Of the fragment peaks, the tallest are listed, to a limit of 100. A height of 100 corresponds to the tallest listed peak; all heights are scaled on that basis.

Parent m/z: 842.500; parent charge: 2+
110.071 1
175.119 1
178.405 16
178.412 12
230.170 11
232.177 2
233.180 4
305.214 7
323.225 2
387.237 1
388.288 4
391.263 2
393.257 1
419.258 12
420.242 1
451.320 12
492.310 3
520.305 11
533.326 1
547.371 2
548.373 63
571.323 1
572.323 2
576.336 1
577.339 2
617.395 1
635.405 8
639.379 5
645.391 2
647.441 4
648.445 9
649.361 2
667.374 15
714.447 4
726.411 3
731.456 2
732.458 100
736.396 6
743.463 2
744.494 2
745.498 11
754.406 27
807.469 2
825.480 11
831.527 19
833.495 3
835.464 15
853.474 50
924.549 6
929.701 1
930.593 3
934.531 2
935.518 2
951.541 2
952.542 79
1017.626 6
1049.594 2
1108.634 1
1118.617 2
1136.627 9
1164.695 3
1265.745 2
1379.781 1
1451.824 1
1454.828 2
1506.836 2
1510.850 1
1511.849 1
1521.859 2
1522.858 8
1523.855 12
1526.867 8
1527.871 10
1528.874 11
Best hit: (+304.21)-NTFSVVPSPK(+304.21), probability 99%
Modified residues: a TMTpro tag on the N-terminus and a TMTpro tag on K10
Molecular formula: C65[13C]14H128N14[15N]4O21
Matched intensity: 75%
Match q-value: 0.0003
Residues whose order the peaks leave open: none
Peak annotations: 451.320: y1; 548.373: y2; 635.405: y3; 732.458: y4; 831.527: y5; 930.593: y6; 1017.626: y7; 1164.695: y8; 1265.745: y9; 419.258: b1; 520.305: b2; 667.374: b3; 754.406: b4; 853.474: b5; 952.542: b6; 1049.594: b7; 1136.627: b8; 617.395: y3-H2O; 714.447: y4-H2O; 649.361: b3-H2O; 736.396: b4-H2O; 835.464: b5-H2O; 934.531: b6-H2O; 935.518: b6-NH3; 1118.617: b8-H2O; 391.263: a1; 492.310: a2; 639.379: a3; 726.411: a4; 825.480: a5; 924.549: a6; 1108.634: a8; 833.495: prec-H2O²⁺; 305.214: whole tag

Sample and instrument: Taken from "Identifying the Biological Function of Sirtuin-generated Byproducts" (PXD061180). The specimen is from Homo sapiens. Sample conditions: strain: HCT116; material: cell lysate; extract: soluble fraction after 48-58 °C heat gradient; multiplexed treatments: water control, O-acetyl-ADP-ribose, ADP-ribose, nicotinamide, NAD, AMP (1 mM each). Proteins were digested with trypsin. Precursors were fragmented using HCD; instrument: Orbitrap Fusion Lumos.